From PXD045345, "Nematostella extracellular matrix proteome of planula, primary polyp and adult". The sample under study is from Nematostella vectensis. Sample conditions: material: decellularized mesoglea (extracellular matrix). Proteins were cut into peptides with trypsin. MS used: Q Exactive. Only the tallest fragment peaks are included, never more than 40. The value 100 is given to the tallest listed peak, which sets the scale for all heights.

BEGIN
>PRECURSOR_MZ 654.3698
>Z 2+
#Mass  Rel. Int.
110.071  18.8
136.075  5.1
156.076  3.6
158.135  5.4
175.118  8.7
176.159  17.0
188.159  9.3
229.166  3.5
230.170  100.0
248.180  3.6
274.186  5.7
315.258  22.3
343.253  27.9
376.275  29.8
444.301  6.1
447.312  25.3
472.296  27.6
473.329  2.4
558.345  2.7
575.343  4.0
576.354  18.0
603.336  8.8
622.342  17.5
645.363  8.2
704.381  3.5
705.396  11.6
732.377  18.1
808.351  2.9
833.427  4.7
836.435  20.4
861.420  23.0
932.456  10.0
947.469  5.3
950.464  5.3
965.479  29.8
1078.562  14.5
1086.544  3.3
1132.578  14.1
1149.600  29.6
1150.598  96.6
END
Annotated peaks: cleaved tag 230.17, a1+ 315.26, b1+ 343.25, y1+ 376.28, a2+ 444.30, y2+ 447.31, b2+ 472.30, y3-H2O+ 558.35, a3+ 575.34, y3+ 576.35, b3+ 603.34, prec-H2O++ 645.36, a4+ 704.38, y4+ 705.40, b4+ 732.38, a5+ 833.43, y5+ 836.44, b5+ 861.42, b6+ 932.46, y6-H2O+ 947.47, y6+ 965.48
Top candidate: [TMT6plex]-IEMEEAK[TMT6plex] [0.99]
Chemical formula: C51[13C]8H100N10[15N]2O18S; Mass error: +3.2 ppm; Intensity explained: 60%; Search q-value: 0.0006; Protein's organism: Nematostella vectensis; Observed mass: 1306.725 Da